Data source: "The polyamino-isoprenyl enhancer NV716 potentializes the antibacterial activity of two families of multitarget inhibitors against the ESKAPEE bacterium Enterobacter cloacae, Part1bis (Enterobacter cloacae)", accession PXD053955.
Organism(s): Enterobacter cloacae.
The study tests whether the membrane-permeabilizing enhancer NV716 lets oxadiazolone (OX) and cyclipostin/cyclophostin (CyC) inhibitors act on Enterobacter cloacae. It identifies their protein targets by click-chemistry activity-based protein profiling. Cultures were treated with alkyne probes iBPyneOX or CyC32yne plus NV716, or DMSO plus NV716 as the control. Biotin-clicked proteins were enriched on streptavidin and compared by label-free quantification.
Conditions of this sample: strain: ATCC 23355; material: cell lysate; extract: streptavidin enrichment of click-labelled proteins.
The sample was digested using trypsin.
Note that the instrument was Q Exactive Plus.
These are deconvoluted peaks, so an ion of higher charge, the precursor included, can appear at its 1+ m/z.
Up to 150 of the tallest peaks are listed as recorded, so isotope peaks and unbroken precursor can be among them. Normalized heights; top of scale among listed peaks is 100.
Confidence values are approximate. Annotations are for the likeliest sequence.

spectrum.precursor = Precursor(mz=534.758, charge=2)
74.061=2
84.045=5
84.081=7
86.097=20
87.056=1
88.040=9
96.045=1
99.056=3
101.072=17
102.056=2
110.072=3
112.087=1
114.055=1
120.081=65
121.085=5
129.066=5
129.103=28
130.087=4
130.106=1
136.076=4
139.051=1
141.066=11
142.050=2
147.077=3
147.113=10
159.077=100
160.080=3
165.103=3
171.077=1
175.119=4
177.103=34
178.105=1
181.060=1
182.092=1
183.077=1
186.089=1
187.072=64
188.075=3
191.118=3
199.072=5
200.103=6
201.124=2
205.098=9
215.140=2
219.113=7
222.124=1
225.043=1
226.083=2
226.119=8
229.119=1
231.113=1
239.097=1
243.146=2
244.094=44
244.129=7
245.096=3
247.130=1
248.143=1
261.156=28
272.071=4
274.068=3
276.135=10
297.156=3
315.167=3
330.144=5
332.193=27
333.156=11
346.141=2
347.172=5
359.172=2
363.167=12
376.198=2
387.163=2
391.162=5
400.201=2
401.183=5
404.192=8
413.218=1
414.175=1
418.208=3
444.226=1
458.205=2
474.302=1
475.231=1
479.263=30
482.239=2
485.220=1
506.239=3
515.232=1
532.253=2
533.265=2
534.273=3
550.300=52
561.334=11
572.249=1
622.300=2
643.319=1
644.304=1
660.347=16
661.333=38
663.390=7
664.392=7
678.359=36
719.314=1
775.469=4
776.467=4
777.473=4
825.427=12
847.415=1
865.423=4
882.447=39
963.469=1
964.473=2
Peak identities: 147.113 y1 +K, 261.156 y2 +N, 332.193 y3 +A, 479.263 y4 +F, 550.300 y5 +A, 678.359 y6 +Q, 825.427 y7 +F, 413.218 y7²⁺, 882.447 y8 +G, 187.072 b2 +DA, 244.094 b3 +G, 391.162 b4 +F, 129.103 y1-H2O, 130.087 y1-NH3, 243.146 y2-H2O, 244.129 y2-NH3, 315.167 y3-NH3, 661.333 y6-NH3, 865.423 y8-NH3, 226.083 b3-H2O, 572.249 b6-H2O, 719.314 b7-H2O, 88.040 a1, 159.077 a2, 363.167 a4, 129.066 int AG, 177.103 int GF-CO, 186.089 int AN, 191.118 int AF-CO, 200.103 int QA, 205.098 int GF, 219.113 int AF, 276.135 int FQ, 333.156 int GFQ, 347.172 int FQA, 404.192 int AGFQ, 418.208 int QAFA, 84.045 imm Q-NH3, 84.081 imm K-NH3, 87.056 imm N, 101.072 imm Q, 120.081 imm F, 121.085 imm F+i, 130.106 y1-H2O+i, 160.080 a2+i, 178.105 int GF-CO+i, 188.075 b2+i, 245.096 b3+i
Best hit: DAGFQAFANK, high
Mods: none; Monoisotopic mass: 1067.5036 Da; Backbone bonds with an ion: 8 of 9; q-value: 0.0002; Source protein: Elongation factor Ts (tsf, A0ABD0BS32); Residues: 86-95